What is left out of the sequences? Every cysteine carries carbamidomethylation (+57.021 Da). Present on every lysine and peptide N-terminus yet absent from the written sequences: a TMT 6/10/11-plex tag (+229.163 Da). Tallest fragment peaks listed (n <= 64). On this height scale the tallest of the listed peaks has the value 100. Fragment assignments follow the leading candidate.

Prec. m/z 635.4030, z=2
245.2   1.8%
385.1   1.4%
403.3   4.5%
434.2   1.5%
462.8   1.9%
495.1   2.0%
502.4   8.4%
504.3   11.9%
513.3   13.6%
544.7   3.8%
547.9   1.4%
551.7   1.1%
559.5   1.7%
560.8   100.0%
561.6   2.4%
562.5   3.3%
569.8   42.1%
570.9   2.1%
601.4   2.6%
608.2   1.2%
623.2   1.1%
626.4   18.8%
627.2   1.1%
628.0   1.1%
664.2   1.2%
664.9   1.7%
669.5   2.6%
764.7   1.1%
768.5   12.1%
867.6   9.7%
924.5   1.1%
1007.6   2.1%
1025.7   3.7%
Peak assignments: 245.2 = y(2)+ +LL, 403.3 = y(4)+ +GT, 502.4 = y(5)+ +V, 601.4 = y(6)+ +V, 669.5 = b(4)+, 768.5 = b(5)+ +V, 867.6 = b(6)+ +V, 1025.7 = b(8)+ +GT, 1007.6 = b(8)-H2O+, 626.4 = parent-H2O++
Possible sequences:
- QTPIVVGTLL (0.99)
PTMs: only the fixed ones | Elemental formula: C56[13C]4H105N12[15N]O16 | Matched intensity: 25% | Cleavages seen: 4 of 9 | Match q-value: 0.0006 | Protein match: Clathrin heavy chain (PAPYR_10260, A0ABQ8U846) | Protein's organism: Paratrimastix pyriformis | Termini: one end was not made by the enzyme | Order not fixed by the main ion series: Q1-I4, G7-T8

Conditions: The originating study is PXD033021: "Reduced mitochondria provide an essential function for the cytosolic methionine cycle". Organism(s): Paratrimastix pyriformis. Recorded for this sample: material: cells; tmt channels: differential centrifugation subcellular fractions (LOPIT). Digestion was done with trypsin. How were the spectra acquired? On Orbitrap Fusion, using CID. Fragments were measured at unit resolution, so match them within 0.5 m/z.